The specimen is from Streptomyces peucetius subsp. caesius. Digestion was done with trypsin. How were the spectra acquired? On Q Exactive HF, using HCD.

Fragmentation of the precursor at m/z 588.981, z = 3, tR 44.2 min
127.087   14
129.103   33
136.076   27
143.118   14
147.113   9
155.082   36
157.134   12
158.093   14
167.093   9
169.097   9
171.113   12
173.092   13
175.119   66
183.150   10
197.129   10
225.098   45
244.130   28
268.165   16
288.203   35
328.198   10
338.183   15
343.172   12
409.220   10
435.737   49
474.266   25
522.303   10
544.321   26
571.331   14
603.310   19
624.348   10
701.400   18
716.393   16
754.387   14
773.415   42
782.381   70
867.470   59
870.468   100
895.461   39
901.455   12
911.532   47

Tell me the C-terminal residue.
Arginine, written R.

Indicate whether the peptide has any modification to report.
No modifications to list.

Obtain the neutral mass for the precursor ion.
(m/z − 1.00728) × 3 = 1763.921 Da.

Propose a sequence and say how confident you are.
ADRVPGEGIPGLEGEIR
P(correct): 0.99

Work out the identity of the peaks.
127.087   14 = int(PG-CO)
129.103   33 = unassigned
136.076   27 = unassigned
143.118   14 = int(GI-CO)
147.113   9 = unassigned
155.082   36 = int(PG)
157.134   12 = unassigned
158.093   14 = y1-NH3
167.093   9 = unassigned
169.097   9 = unassigned
171.113   12 = int(GI)
173.092   13 = unassigned
175.119   66 = y1
183.150   10 = unassigned
197.129   10 = int(VP)
225.098   45 = unassigned
244.130   28 = unassigned
268.165   16 = int(GIP)
288.203   35 = y2
328.198   10 = unassigned
338.183   15 = unassigned
343.172   12 = b3
409.220   10 = unassigned
435.737   49 = y8²⁺
474.266   25 = y4
522.303   10 = unassigned
544.321   26 = unassigned
571.331   14 = unassigned
603.310   19 = y5
624.348   10 = unassigned
701.400   18 = unassigned
716.393   16 = y6
754.387   14 = a8
773.415   42 = y7
782.381   70 = b8
867.470   59 = a9
870.468   100 = y8
895.461   39 = b9
901.455   12 = unassigned
911.532   47 = unassigned
Probable co-eluting peptide: SHLALPVHPLTAGPSLR, 3+, precursor 589.34. Ions: b2 225.098, b3 338.183, b4 409.220, b5 522.303, y9 911.532